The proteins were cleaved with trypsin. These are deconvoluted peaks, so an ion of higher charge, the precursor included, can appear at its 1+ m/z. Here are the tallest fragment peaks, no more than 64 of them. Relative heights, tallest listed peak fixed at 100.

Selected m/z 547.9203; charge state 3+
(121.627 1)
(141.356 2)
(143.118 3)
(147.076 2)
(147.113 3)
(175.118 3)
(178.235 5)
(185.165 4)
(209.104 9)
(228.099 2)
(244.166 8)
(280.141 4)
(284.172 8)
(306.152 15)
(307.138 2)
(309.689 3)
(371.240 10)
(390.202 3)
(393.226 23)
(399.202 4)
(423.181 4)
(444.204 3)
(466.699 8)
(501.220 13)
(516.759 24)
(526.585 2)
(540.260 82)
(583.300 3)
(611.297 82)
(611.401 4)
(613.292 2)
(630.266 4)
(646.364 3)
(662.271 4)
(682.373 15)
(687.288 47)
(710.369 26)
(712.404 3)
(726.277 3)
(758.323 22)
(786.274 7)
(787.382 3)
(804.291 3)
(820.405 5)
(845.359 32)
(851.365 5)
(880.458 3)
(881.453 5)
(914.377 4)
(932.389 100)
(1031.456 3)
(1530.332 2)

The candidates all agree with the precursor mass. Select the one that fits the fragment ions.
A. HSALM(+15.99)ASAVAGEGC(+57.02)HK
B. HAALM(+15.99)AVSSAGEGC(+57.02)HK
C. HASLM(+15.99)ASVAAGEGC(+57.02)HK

Selected: B, HAALM(+15.99)AVSSAGEGC(+57.02)HK.

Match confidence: confident, 99%
Peak labels:
147.113: y1
209.104: b2
280.141: b3
284.172: y2
306.152: b6++
390.202: b8-H2O++
393.226: b4
399.202: b8++
423.181: y8++
444.204: y3
466.699: y9++
501.220: y4
526.585: precursor-CH4SO+++
540.260: b5
583.300: a6
611.297: b6
630.266: y5
646.364: b7-CH4SO
682.373: a7
687.288: y6
710.369: b7
758.323: y7
845.359: y8
914.377: y9-H2O
932.389: y9
1031.456: y10